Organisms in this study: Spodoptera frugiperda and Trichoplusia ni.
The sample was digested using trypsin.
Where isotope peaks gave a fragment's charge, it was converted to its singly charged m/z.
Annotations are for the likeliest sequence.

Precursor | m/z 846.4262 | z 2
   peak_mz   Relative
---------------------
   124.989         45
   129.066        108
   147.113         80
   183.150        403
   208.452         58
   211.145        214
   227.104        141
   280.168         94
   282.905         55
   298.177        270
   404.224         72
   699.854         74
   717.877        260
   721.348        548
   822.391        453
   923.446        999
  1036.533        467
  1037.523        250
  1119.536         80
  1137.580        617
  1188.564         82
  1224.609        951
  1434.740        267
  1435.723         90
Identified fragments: 147.113 y1 +K | 721.348 y7 | 822.391 y8 +T | 923.446 y9 +T | 1036.533 y10 +L | 1137.580 y11 +T | 1224.609 y12 +S | 1434.740 y14 +PL | 717.877 y14++ | 129.066 b2 +GA | 183.150 int. PL-CO | 211.145 int. PL | 227.104 int. EP | 280.168 int. PLS-H2O | 298.177 int. PLS
Ranked matches:
* GAEPLSTLTTGNSQTSK (99%)
PTMs: none | Chemical formula: C69H118N20O29 | Theoretical neutral mass: 1690.8374 Da | Bond coverage: 9 of 16 | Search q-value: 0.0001 | Order taken from the database: G1-A2, P4-L5, G11-S16